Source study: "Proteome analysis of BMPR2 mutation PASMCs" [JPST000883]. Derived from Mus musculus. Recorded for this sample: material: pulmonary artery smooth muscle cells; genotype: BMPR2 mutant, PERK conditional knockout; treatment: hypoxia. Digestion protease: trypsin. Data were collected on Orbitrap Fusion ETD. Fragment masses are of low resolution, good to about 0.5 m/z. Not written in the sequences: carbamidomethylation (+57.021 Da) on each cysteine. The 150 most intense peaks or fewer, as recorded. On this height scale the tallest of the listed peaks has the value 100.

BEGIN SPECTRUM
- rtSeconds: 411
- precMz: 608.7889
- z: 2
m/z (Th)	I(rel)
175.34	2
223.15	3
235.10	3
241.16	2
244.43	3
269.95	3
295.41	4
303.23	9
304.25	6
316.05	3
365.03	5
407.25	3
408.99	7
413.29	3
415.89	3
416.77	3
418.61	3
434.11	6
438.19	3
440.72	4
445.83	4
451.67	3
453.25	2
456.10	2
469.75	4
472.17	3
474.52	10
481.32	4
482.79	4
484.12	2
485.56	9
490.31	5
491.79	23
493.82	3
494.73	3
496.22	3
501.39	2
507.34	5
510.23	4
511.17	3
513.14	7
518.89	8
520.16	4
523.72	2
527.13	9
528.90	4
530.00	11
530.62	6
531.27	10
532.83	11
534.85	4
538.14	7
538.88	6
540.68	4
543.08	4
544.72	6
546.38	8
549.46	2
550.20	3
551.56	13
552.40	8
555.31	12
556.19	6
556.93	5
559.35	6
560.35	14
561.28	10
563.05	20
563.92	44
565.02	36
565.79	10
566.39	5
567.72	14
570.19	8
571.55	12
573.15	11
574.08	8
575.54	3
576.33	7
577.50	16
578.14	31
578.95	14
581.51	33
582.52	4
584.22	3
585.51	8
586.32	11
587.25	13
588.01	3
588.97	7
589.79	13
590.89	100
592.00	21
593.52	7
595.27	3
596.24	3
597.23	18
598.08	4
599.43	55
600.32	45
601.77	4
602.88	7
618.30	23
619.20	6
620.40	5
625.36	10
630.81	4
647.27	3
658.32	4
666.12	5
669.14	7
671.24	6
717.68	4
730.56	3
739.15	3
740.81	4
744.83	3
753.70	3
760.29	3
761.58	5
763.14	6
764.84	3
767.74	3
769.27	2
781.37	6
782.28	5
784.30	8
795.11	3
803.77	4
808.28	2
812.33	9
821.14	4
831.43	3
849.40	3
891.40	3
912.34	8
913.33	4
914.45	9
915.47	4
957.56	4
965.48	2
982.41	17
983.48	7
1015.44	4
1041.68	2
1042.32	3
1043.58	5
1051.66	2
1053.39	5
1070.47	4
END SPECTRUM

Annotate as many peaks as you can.
mz,ion
491.79,y9++
618.30,y6
982.41,y9
531.27,y5
914.45,b9
303.23,y2
983.48,y9 isotope
619.20,y6 isotope
781.37,y7
915.47,b9 isotope
235.10,b2

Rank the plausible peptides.
YASNYSGGNKR (confidence 99%)